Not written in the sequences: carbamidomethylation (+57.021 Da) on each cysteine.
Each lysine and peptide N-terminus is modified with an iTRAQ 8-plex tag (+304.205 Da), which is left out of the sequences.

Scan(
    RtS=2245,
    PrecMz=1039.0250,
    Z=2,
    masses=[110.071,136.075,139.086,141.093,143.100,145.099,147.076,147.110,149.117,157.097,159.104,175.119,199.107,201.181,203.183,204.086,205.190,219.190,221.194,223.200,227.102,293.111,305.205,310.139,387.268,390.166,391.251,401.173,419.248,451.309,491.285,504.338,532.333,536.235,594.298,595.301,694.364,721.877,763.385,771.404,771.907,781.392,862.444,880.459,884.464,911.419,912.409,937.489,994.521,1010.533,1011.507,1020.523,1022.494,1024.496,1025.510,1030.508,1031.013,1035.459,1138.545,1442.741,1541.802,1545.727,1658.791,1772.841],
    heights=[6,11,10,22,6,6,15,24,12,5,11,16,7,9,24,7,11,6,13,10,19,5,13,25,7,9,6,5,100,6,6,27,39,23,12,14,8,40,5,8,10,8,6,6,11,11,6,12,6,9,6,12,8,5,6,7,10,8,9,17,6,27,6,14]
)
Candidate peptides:
1) NLPQGLDREDVPEYQ | 0.99
PTMs: only the fixed ones
Elemental formula: C83[13C]7H141N24[15N]O31
Precursor mass error: -3.7 ppm
Backbone bonds with an ion: 7 of 14
Species: Penaeus vannamei
Precursor neutral mass: 2076.035 Da
Termini: one end was not made by the enzyme
Peak identities: 419.248 -> b1+; 721.877 -> b10++; 532.333 -> b2+; 504.338 -> a2+; 1545.727 -> y13+; 310.139 -> y2+; 536.235 -> y4+; 227.102 -> internal PE; 1442.741 -> b10+; 147.076 -> y1+; 884.464 -> b13++; 136.075 -> imm. Y; 1031.013 -> precursor-NH3++ isotope; 771.907 -> b11++ isotope; 390.166 -> internal PEY; 1035.459 -> y8+; 771.404 -> b11++; 1030.508 -> precursor-NH3++; 199.107 -> internal PE-CO; 391.251 -> a1+; 1541.802 -> b11+; 1658.791 -> y14+; 293.111 -> y2-NH3+; 401.173 -> internal DRE

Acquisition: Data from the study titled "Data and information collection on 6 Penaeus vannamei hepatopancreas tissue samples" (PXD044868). Derived from Penaeus vannamei. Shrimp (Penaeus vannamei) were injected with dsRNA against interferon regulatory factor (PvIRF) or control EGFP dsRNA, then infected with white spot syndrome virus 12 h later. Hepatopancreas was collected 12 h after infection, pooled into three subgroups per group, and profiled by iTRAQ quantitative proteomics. Digest: trypsin. Instrument of acquisition: Q Exactive HF.